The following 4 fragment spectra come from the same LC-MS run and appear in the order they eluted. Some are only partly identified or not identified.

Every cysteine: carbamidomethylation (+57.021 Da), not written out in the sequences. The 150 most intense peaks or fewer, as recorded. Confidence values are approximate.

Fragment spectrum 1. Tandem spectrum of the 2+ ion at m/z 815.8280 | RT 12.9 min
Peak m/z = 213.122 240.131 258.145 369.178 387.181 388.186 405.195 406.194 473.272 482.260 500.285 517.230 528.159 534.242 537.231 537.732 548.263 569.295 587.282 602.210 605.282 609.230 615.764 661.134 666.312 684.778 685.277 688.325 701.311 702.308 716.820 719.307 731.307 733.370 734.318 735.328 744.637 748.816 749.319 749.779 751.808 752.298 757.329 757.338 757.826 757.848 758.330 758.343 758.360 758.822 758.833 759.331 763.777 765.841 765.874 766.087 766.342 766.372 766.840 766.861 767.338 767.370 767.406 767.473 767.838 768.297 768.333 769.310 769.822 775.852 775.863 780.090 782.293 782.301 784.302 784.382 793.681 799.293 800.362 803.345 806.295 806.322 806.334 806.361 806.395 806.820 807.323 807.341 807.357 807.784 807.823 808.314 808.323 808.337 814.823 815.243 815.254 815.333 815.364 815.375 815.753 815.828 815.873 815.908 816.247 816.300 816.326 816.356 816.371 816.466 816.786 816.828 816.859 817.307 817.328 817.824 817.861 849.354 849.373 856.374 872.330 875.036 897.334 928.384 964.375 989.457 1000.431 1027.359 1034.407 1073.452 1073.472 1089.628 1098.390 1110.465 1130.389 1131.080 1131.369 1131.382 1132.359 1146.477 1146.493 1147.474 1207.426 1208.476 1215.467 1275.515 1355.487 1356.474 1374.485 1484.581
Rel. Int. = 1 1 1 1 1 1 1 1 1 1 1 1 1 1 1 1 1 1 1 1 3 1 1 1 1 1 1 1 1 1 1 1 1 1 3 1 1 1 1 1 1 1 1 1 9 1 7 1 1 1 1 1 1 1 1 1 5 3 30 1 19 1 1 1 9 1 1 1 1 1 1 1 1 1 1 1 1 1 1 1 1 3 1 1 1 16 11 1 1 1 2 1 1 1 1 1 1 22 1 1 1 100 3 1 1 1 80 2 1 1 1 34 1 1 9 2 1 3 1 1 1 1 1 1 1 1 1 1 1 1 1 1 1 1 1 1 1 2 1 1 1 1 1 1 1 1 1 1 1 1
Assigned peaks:
405.20  y3+ +EEK
534.24  y4+ +E
605.28  y5+ +A
734.32  y6+ +E
849.35  y7+ +D
964.38  y8+ +D
1131.37  y9+ +S[Phospho]
258.15  b2+ +EK
387.18  b3+ +E
782.30  b6+ +IS[Phospho]D
897.33  b7+ +D
1355.49  b11+
1146.48  y10-H3PO4+
1275.52  y11-H3PO4+
1356.47  y11-NH3+
1484.58  y12-NH3+
240.13  b2-H2O+
369.18  b3-H2O+
482.26  b4-H2O+
569.30  b5-H3PO4+
928.38  b8-H3PO4+
766.84  precursor-H3PO4++
806.82  precursor-H2O++
388.19  b3+ 13C
767.34  precursor-H3PO4++ 13C
807.32  precursor-H2O++ 13C
1147.47  y10-H3PO4+ 13C
Rank 1: EKEIS[Phospho]DDEAEEEK
Match probability: 99%
Chemical formula: C62H100N15O34P
Calculated mass: 1629.6295 Da
Neutral mass: 1629.641 Da
Residues whose order the peaks leave open: E1-K2, E12-K13

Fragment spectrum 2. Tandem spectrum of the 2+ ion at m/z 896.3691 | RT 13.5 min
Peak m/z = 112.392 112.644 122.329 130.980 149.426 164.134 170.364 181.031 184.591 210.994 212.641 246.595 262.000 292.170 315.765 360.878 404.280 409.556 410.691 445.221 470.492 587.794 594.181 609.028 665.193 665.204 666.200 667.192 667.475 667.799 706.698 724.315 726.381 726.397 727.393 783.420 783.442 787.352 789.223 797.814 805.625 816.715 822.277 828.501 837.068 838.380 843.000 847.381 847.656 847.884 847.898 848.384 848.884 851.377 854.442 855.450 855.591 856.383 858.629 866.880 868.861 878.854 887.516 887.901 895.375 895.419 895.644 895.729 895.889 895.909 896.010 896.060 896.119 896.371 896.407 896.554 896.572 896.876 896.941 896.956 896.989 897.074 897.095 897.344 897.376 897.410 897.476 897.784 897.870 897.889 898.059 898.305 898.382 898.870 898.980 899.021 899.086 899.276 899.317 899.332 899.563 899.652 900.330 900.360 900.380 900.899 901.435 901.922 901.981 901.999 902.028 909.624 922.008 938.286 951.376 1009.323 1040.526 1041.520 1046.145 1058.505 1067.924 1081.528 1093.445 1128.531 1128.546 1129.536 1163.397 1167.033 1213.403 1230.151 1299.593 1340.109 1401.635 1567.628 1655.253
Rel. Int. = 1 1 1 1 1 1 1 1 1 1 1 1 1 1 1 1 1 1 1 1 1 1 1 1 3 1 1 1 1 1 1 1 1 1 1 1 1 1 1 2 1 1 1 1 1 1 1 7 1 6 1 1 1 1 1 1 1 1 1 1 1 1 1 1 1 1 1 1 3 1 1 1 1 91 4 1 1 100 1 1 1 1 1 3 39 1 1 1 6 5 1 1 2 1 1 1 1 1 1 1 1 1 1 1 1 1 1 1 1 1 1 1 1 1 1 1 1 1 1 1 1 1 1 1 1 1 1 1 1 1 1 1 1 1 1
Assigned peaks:
726.38  y8+
783.42  y9+ +G
854.44  y10+ +A
1040.53  y12+ +AD
1299.59  y15+ +GDS
665.19  b6+
938.29  b9+ +SAD
1009.32  b10+ +A
1163.40  b12+ +GP
847.38  precursor-H3PO4++
896.37  precursor++
666.20  b6+ 13C
847.88  precursor-H3PO4++ 13C
848.38  precursor-H3PO4++ 13C2
Rank 1: HS[Phospho]STGDSADAGPPAAGSAR
Match probability: 40%
Also possible: HSST[Phospho]GDSADAGPPAAGSAR, 25%; HSS[Phospho]TGDSADAGPPAAGSAR, 20%
The doubt is over which residue is modified.
Neutral mass: 1790.724 Da

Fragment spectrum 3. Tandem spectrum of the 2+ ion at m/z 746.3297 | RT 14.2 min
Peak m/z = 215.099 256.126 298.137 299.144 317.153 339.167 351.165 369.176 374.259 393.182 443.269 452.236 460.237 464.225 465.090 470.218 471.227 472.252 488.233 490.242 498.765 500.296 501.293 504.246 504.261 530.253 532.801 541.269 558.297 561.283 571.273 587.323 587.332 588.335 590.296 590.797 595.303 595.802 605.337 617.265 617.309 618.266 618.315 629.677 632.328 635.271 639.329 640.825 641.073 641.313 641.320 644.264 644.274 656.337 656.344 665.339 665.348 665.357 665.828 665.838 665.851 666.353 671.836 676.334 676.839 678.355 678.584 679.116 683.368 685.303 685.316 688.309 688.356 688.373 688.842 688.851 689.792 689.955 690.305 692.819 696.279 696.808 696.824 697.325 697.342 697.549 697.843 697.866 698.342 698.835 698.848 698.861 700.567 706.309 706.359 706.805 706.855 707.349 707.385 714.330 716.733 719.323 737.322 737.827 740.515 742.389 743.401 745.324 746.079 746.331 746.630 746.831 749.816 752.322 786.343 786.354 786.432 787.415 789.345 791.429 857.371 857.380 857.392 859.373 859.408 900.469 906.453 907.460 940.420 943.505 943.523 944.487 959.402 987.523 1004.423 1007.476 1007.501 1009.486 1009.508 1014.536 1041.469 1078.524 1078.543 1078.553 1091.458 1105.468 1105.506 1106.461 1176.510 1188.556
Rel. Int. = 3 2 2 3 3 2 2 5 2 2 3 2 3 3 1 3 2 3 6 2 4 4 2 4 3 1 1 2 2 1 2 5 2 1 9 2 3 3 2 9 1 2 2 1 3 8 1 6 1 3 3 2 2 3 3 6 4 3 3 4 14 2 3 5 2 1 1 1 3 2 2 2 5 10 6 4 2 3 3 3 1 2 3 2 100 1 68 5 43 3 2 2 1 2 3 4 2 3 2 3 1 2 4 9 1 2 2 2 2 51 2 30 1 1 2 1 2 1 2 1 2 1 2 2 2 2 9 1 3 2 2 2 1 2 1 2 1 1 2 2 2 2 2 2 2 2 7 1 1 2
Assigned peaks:
685.30  y6+
786.34  y7+ +T
857.39  y8+ +A
1004.42  y9+ +M[Oxidation]
1105.47  y10+ +T
1176.51  y11+ +A
689.79  y13++ +TT
215.10  b2+ +[Acetyl]-AT
488.23  b5+ +TAT
635.27  b6+ +M[Oxidation]
706.31  b7+ +A
443.27  y4-H3PO4+
500.30  y5-H3PO4+
587.32  y6-H3PO4+
688.37  y7-H3PO4+
906.45  y9-H3PO4+
940.42  y9-CH4SO+
1007.48  y10-H3PO4+
1041.47  y10-CH4SO+
504.25  y10-H3PO4++
1078.52  y11-H3PO4+
590.30  y12-H3PO4++
640.83  y13-H3PO4++
298.14  b3-H2O+
369.18  b4-H2O+
470.22  b5-H2O+
571.27  b6-CH4SO+
617.27  b6-H2O+
688.31  b7-H2O+
789.35  b8-H2O+
1091.46  b12-H3PO4+
460.24  a5+
697.34  precursor-H3PO4++
714.33  precursor-CH4SO++
737.32  precursor-H2O++
737.83  precursor-NH3++
746.33  precursor++
590.80  y12-H3PO4++ 13C
618.27  b6-H2O+ 13C
697.84  precursor-H3PO4++ 13C
698.34  precursor-H3PO4++ 13C2
698.85  precursor-H3PO4++ 13C3
746.83  precursor++ 13C
907.46  y9-H3PO4+ 13C
Rank 1: [Acetyl]-ATTATM[Oxidation]ATSGS[Phospho]ARK
Match probability: 90%
Also possible: [Acetyl]-ATTATM[Oxidation]ATS[Phospho]GSARK, 5%
The doubt is over which residue is modified.
Chemical formula: C55H99N18O26PS
Calculated mass: 1490.6436 Da
Neutral mass: 1490.645 Da
Residues whose order the peaks leave open: S9-K14

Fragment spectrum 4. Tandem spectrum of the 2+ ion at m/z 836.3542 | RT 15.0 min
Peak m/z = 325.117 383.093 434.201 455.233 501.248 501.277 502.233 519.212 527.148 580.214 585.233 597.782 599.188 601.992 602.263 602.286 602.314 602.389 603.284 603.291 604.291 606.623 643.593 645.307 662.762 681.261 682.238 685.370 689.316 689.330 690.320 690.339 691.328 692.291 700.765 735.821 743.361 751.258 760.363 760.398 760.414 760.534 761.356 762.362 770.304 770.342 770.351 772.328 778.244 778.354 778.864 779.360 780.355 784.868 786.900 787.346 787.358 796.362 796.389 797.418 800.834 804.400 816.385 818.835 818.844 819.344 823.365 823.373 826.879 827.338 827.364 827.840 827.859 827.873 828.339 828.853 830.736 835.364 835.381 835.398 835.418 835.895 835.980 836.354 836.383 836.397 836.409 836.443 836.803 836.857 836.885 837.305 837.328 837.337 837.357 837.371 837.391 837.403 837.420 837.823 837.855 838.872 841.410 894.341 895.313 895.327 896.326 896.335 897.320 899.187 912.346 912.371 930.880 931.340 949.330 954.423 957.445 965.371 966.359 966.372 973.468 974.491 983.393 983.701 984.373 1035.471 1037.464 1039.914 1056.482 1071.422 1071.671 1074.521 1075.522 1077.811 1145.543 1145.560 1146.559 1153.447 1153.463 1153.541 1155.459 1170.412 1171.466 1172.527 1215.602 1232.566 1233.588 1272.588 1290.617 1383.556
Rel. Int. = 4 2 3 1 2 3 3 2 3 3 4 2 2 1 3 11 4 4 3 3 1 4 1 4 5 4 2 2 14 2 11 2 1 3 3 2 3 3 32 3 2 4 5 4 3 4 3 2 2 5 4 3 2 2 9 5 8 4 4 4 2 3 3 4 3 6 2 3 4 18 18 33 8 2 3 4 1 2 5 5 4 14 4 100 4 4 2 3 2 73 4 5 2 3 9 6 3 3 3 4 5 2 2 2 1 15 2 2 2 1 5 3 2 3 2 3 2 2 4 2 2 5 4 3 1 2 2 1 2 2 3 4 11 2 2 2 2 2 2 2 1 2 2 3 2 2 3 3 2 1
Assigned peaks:
501.25  y4+
602.29  y5+ +T
689.32  y6+ +S
760.36  y7+ +A
973.47  y9+ +NV
1074.52  y10+ +T
1145.56  y11+ +A
772.33  y15++
527.15  b5+
912.35  b9+
983.39  b10+ +A
1171.47  b12+ +ST
1383.56  b14+ +PD
841.41  y8-H2O+
894.34  b9-H2O+
895.33  b9-NH3+
965.37  b10-H2O+
966.36  b10-NH3+
1153.45  b12-H2O+
787.36  precursor-H3PO4++
827.34  precursor-H2O++
827.84  precursor-NH3++
836.35  precursor++
603.28  y5+ 13C
604.29  y5+ 13C2
690.32  y6+ 13C
691.33  y6+ 13C2
828.34  precursor-NH3++ 13C
896.33  b9-NH3+ 13C
896.34  b9-NH3+ 13C
1146.56  y11+ 13C
Rank 1: QSSGS[Phospho]ATNVASTPDNR
Match probability: 35%
Also possible: QSS[Phospho]GSATNVASTPDNR, 35%; QS[Phospho]SGSATNVASTPDNR, 30%
The doubt is over which residue is modified.
Neutral mass: 1670.694 Da

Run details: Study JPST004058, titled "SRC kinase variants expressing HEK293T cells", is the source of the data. The material is from Homo sapiens. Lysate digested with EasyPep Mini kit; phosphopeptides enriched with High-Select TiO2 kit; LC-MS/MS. Sample details: strain: HEK293T; material: cell lysate; extract: TiO2 phosphopeptide enrichment; genotype: GFP only (control). The protease here was trypsin.